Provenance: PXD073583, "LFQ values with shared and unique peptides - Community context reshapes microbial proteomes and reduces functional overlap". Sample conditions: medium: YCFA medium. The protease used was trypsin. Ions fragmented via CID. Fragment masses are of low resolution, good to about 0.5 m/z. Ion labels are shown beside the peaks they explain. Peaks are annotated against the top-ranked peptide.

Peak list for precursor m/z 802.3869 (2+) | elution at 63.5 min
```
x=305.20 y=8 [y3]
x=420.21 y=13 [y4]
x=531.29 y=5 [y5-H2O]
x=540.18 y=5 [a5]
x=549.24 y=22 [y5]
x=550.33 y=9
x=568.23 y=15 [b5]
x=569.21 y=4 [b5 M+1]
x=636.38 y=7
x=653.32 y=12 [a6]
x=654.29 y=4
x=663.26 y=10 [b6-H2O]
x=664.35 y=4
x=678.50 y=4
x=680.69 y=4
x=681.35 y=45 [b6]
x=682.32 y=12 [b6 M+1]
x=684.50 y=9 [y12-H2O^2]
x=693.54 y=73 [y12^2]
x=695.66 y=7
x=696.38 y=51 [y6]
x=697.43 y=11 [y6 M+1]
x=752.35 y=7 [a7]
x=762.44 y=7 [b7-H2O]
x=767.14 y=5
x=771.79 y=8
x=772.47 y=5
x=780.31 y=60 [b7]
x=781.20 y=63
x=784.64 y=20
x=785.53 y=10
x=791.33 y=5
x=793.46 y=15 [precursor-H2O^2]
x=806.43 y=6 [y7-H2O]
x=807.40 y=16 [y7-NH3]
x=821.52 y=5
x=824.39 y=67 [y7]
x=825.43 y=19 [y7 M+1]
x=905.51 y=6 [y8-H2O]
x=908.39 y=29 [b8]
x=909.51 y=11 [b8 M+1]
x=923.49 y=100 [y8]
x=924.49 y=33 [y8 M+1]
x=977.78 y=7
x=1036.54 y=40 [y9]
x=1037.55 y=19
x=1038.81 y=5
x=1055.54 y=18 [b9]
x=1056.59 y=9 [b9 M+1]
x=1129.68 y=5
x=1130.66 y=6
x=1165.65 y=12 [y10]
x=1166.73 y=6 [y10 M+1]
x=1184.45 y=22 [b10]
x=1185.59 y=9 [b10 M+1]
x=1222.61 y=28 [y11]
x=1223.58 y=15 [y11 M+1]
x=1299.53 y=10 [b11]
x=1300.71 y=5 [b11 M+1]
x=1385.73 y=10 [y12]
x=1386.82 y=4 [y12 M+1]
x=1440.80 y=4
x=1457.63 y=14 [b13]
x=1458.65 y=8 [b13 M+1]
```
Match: AFYGEIVQFEDGTK 99%
Modifications: none
Molecular formula: C74H106N16O24
Monoisotopic mass: 1602.7566 Da
Backbone bonds with an ion: 11 of 13
Protein match: ATP synthase subunit alpha (atpA, A0A1M6DXS7)
Protein's organism: Butyrivibrio fibrisolvens
Observed mass: 1602.759 Da
Residues the ladder does not order: A1-F2, G12-T13